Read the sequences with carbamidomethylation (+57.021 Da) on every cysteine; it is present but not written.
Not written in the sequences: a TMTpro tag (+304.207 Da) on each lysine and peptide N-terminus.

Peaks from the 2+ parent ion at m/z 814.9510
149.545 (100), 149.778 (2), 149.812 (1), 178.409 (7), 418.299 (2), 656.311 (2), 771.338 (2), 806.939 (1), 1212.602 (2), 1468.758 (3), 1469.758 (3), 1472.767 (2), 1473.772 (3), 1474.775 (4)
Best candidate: ILVLDDTNHER
Assignment confidence: fairly high
Modified residues: only the fixed ones | Chemical formula: C64[13C]7H118N18[15N]2O23 | Monoisotopic mass: 1627.8854 Da | Precursor error: +1.2 ppm | Cleavages seen: 3 of 10 | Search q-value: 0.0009 | Observed mass: 1627.887 Da | Order taken from the database: L2-D5, T7-R11
Labelled peaks:
m/z 656.311: y5
m/z 771.338: y6
m/z 418.299: b1

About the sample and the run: Taxonomy: Homo sapiens. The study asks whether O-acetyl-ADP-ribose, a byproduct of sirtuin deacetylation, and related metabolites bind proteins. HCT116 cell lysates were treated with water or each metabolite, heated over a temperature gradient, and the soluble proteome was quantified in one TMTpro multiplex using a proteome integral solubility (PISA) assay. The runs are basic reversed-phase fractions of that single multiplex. Experimental condition: strain: HCT116; material: cell lysate; extract: soluble fraction after 48-58 °C heat gradient; multiplexed treatments: water control, O-acetyl-ADP-ribose, ADP-ribose, nicotinamide, NAD, AMP (1 mM each). Enzyme used for proteolysis: trypsin. Setup: Orbitrap Fusion Lumos, HCD.